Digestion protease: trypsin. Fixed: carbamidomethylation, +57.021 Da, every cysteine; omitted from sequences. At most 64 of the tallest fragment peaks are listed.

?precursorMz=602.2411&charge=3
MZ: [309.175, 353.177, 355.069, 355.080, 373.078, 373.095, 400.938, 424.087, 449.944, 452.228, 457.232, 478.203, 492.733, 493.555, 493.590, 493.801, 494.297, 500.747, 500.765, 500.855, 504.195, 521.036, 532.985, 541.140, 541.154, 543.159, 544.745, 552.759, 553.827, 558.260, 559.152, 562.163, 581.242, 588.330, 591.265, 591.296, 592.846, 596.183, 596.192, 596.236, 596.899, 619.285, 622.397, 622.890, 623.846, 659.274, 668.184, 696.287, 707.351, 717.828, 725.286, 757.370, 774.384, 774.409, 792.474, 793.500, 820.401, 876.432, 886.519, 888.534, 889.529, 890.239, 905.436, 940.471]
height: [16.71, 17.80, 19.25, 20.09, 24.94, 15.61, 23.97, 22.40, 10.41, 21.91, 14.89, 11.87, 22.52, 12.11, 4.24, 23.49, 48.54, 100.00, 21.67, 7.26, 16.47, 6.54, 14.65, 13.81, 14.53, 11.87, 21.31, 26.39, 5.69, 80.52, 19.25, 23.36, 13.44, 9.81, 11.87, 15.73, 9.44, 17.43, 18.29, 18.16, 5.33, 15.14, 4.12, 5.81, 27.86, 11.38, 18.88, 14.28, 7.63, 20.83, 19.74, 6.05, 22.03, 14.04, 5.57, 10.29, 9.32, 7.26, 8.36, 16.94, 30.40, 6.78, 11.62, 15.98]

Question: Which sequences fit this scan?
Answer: EY(ph)WMDPEGEMKPGR
Posterior probability: 99%

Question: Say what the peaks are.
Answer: 588.330: y5; 774.384: y7; 452.228: y8^2; 500.747: y9^2; 558.260: y10^2; 373.078: b2; 559.152: b3; 757.370: y7-17; 355.069: b2-18; 541.154: b3-18; 596.236: p-18^3

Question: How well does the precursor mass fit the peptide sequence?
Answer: Using the theoretical m/z of 602.2405, one obtains an error of +0.9 ppm.

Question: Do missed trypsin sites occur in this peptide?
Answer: No, none.

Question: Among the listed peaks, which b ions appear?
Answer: b2 and b3.